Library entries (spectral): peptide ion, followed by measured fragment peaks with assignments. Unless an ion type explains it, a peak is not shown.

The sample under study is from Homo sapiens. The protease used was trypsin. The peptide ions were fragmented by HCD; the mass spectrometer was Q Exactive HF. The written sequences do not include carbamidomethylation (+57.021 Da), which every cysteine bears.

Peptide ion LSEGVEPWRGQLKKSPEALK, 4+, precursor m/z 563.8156
157.097	9	internal GV
173.129	68	a2+
183.113	13	b2-H2O+
187.072	11	internal EG
189.088	43	internal SE-CO
201.124	58	b2+
217.082	29	internal SE
229.119	13	internal VE
260.197	14	y2+
268.127	8	internal EGV-H2O
274.104	23	internal SEG
286.138	10	internal EGV
298.140	16	internal PEA
331.235	9	y3+
411.225	9	internal PEAL
546.653	25	y14+++
546.988	33	y14+++ isotope
557.331	15	y5+
589.669	17	y15+++
622.696	10	y16+++
641.700	57	y17+++
644.361	23	y6+
684.714	82	y18+++
713.725	100	y19+++
772.453	31	y7+
810.956	21	y14-NH3++
819.481	93	y14++
874.995	14	y15-H2O++
883.997	45	y15++
962.044	50	y17++
Assignment confidence: confident